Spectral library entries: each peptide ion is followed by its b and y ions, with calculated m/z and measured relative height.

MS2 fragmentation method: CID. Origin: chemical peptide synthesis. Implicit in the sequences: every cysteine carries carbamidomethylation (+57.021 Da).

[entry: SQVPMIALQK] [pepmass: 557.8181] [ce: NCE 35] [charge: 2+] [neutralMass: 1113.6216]
No.,mz,Intensity,annotation
1,216.098,34.0,b2
2,315.166,37.0,b3
3,388.255,1.0,y3
4,400.739,3.0,y7++
5,450.273,6.0,y8++
6,459.293,6.0,y4
7,543.260,2.0,b5
8,572.377,2.0,y5
9,656.344,5.0,b6
10,727.381,2.0,b7
11,800.470,100.0,y7
12,840.465,1.0,b8
13,899.538,22.0,y8
14,968.523,1.0,b9

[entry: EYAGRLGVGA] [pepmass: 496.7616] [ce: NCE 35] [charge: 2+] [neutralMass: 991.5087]
No.,mz,Intensity,annotation
1,147.076,35.5,y2
2,246.145,16.1,y3
3,293.113,12.9,b2
4,303.166,25.8,y4
5,350.709,45.2,y8++
6,364.150,12.9,b3
7,374.193,6.5,b7++
8,416.250,35.5,y5
9,421.172,9.7,b4
10,423.727,25.8,b8++
11,432.240,9.7,y9++
12,452.238,100.0,b9++
13,572.352,12.9,y6
14,577.273,6.5,b5
15,629.373,35.5,y7
16,690.357,9.7,b6
17,700.410,45.2,y8
18,747.378,25.8,b7
19,846.447,9.7,b8

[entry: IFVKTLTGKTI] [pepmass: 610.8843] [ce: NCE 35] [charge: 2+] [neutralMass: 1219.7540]
No.,mz,Intensity,annotation
1,233.150,41.9,y2
2,260.160,7.0,y5++
3,261.160,30.2,b2
4,360.228,14.0,b3
5,361.245,4.7,y3
6,367.226,9.3,y7++
7,402.255,2.3,b7++
8,418.266,11.6,y4
9,430.766,9.3,b8++
10,480.808,44.2,y9++
11,488.323,41.9,b4
12,494.813,14.0,b9++
13,519.314,23.3,y5
14,545.337,100.0,b10++
15,554.342,90.7,y10++
16,589.371,37.2,b5
17,632.398,11.6,y6
18,702.455,14.0,b6
19,733.445,37.2,y7
20,803.503,14.0,b7
21,860.524,9.3,b8
22,861.540,25.6,y8
23,960.609,32.6,y9
24,988.619,44.2,b9
25,1089.667,7.0,b10
26,1107.677,2.3,y10

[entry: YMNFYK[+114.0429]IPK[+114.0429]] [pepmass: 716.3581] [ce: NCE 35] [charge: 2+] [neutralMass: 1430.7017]
No.,mz,Intensity,annotation
1,261.156,7.0,y1
2,295.111,2.0,b2
3,357.219,1.0,y4++
4,358.208,100.0,y2
5,409.154,3.0,b3
6,471.293,16.0,y3
7,556.222,5.0,b4
8,569.306,5.0,y7++
9,634.826,2.0,y8++
10,719.286,2.0,b5
11,876.494,11.0,y5
12,961.424,13.0,b6
13,1023.562,4.0,y6
14,1074.508,85.0,b7
15,1137.605,4.0,y7
16,1171.560,2.0,b8

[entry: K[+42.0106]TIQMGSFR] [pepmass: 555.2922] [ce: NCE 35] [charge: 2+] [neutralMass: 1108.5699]
No.,mz,Intensity,annotation
1,175.119,6.0,y1
2,272.160,30.0,b2
3,299.144,2.0,y5++
4,322.187,13.0,y2
5,363.174,1.0,y6++
6,385.245,28.0,b3
7,409.219,15.0,y3
8,419.716,4.0,y7++
9,466.241,67.0,y4
10,468.236,3.0,b8++
11,470.239,4.0,y8++
12,513.303,29.0,b4
13,597.281,62.0,y5
14,644.344,22.0,b5
15,701.365,5.0,b6
16,725.340,75.0,y6
17,788.397,5.0,b7
18,838.424,100.0,y7
19,935.466,7.0,b8
20,939.472,13.0,y8

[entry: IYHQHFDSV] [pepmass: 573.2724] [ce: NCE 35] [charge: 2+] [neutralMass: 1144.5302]
No.,mz,Intensity,annotation
1,205.118,10.0,y2
2,277.155,9.0,b2
3,320.145,2.0,y3
4,340.169,5.0,b5++
5,366.669,1.0,y6++
6,413.703,3.0,b6++
7,414.214,26.0,b3
8,435.199,52.0,y7++
9,467.214,8.0,y4
10,471.217,70.0,b7++
11,514.733,100.0,b8++
12,516.730,25.0,y8++
13,542.272,15.0,b4
14,604.273,10.0,y5
15,679.331,26.0,b5
16,732.331,10.0,y6
17,826.399,21.0,b6
18,869.390,44.0,y7
19,941.426,24.0,b7
20,1028.458,2.0,b8
21,1032.453,3.0,y8

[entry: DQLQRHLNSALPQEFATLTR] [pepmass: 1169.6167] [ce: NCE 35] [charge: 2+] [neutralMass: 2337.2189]
No.,mz,Intensity,annotation
1,490.298,1.1,y4
2,561.336,2.1,y5
3,638.841,1.1,b11++
4,641.337,5.3,b5
5,708.404,14.7,y6
6,778.395,2.1,b6
7,815.918,2.1,b14++
8,837.446,2.1,y7
9,849.452,1.1,y15++
10,889.453,2.1,b15++
11,891.480,3.2,b7
12,927.503,5.3,y16++
13,965.505,2.1,y8
14,991.532,2.1,y17++
15,1005.522,4.2,b8
16,1032.037,2.1,b18++
17,1048.074,6.3,y18++
18,1062.558,24.2,y9
19,1082.561,1.1,b19++
20,1092.554,1.1,b9
21,1112.103,100.0,y19++
22,1175.642,3.2,y10
23,1246.679,5.3,y11
24,1276.676,21.1,b11
25,1333.711,6.3,y12
26,1447.754,8.4,y13
27,1501.787,2.1,b13
28,1560.838,6.3,y14
29,1630.830,9.5,b14
30,1697.897,13.7,y15
31,1848.935,1.1,b16

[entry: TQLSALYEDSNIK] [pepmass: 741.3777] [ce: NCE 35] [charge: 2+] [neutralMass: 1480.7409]
No.,mz,Intensity,annotation
1,230.114,14.0,b2
2,260.197,2.0,y2
3,343.198,13.0,b3
4,353.174,2.0,y6++
5,374.240,4.0,y3
6,430.230,5.0,b4
7,461.272,10.0,y4
8,501.267,9.0,b5
9,570.283,1.0,y10++
10,576.299,23.0,y5
11,614.351,22.0,b6
12,626.825,4.0,y11++
13,690.854,3.0,y12++
14,705.341,43.0,y6
15,777.414,12.0,b7
16,868.405,100.0,y7
17,906.457,7.0,b8
18,981.489,58.0,y8
19,1021.484,7.0,b9
20,1052.526,31.0,y9
21,1108.516,4.0,b10
22,1139.558,61.0,y10
23,1222.559,3.0,b11
24,1252.642,66.0,y11
25,1335.643,11.0,b12

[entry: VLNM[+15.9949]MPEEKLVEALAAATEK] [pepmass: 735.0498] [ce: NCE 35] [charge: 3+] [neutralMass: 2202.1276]
No.,mz,Intensity,annotation
1,276.155,5.0,y2
2,327.203,5.0,b3
3,352.203,1.0,y7++
4,377.203,29.0,y3
5,387.721,2.0,y8++
6,448.240,35.0,y4
7,452.243,3.0,y9++
8,474.238,5.0,b4
9,501.777,15.0,y10++
10,519.277,70.0,y5
11,544.759,13.0,b9++
12,558.319,3.0,y11++
13,590.314,92.0,y6
14,601.301,42.0,b10++
15,605.279,30.0,b5
16,622.366,11.0,y12++
17,650.836,26.0,b11++
18,686.888,13.0,y13++
19,702.331,6.0,b6
20,703.398,45.0,y7
21,715.357,49.0,b12++
22,751.409,86.0,y14++
23,774.436,31.0,y8
24,799.935,26.0,y15++
25,807.417,87.0,b14++
26,831.374,22.0,b7
27,842.936,100.0,b15++
28,865.456,8.0,y16++
29,878.455,76.0,b16++
30,903.478,69.0,y9
31,913.973,56.0,b17++
32,938.973,13.0,y17++
33,960.417,9.0,b8
34,964.497,11.0,b18++
35,995.995,63.0,y18++
36,1002.547,17.0,y10
37,1029.018,5.0,b19++
38,1052.537,5.0,y19++
39,1088.511,8.0,b9
40,1115.631,2.0,y11
41,1201.596,11.0,b10
42,1300.664,6.0,b11
43,1372.768,2.0,y13

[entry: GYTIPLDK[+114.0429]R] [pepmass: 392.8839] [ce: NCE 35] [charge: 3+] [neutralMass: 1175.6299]
No.,mz,Intensity,annotation
1,175.119,2.0,y1
2,209.132,21.0,y2++
3,221.092,17.0,b2
4,266.646,3.0,y3++
5,322.140,5.0,b3
6,323.188,2.0,y4++
7,371.714,100.0,y5++
8,417.257,22.0,y2
9,428.256,10.0,y6++
10,435.224,3.0,b4
11,478.780,61.0,y7++
12,501.766,1.0,b8++
13,532.277,14.0,b5
14,560.311,1.0,y8++
15,742.421,16.0,y5

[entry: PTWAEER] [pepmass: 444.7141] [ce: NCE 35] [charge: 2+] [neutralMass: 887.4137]
No.,mz,Intensity,annotation
1,175.119,5.0,y1
2,199.108,20.0,b2
3,304.162,22.0,y2
4,345.664,3.0,y5++
5,385.187,5.0,b3
6,396.188,2.0,y6++
7,433.204,10.0,y3
8,456.224,3.0,b4
9,504.241,28.0,y4
10,585.267,10.0,b5
11,690.321,100.0,y5
12,714.309,2.0,b6
13,791.368,21.0,y6

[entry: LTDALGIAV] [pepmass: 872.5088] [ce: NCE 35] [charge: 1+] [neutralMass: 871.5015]
No.,mz,Intensity,annotation
1,401.203,2.0,b4
2,472.313,3.0,y5
3,514.287,8.0,b5
4,543.350,2.0,y6
5,571.309,18.0,b6
6,658.377,1.0,y7
7,684.393,100.0,b7
8,755.430,68.0,b8
9,759.425,3.0,y8